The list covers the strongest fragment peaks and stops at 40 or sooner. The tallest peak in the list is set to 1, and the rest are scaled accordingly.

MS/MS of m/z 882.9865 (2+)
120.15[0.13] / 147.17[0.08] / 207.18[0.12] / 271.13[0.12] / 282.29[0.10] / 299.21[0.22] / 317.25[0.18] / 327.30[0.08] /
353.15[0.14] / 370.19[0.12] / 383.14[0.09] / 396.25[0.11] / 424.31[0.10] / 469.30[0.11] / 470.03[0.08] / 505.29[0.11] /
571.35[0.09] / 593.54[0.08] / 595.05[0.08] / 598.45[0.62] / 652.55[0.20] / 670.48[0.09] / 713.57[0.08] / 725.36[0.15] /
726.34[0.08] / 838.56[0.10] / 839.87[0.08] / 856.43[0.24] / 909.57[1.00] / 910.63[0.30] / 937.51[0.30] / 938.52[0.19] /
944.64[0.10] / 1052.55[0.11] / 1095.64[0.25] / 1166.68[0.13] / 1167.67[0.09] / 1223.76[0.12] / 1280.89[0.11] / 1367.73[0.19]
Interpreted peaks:
* 147.17 = y1 +K
* 317.25 = y3 +AV
* 598.45 = y6 +PAI
* 713.57 = y7 +D
* 909.57 = y9 +PV
* 1095.64 = y10 +W
* 1166.68 = y11 +A
* 1223.76 = y12 +G
* 1280.89 = y13 +G
* 1367.73 = y14 +S
* 327.30 = b4
* 670.48 = b9
* 856.43 = b10 +W
* 1052.55 = b12 +PV
* 370.19 = a5
* 571.35 = a8
* 299.21 = a4 or y3-18
* 910.63 = y9 isotope
Call: VGLGASGGAWPVDPAIAVK
Confidence in the match: 99%
Chemical formula: C81H129N21O23; Explained intensity: 60%; Bond coverage: 11 of 18; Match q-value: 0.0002; Order not fixed by the main ion series: V1-G4, P11-V12, P14-I16, A17-V18

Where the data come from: The biological material was derived from Methylorubrum extorquens PA1. Sample details: strain: PA1; material: bacterial cells. The proteins were cleaved with trypsin. Fragmentation: HCD; instrument: Orbitrap Fusion. The fragment scans are low resolution (about ±0.5 m/z).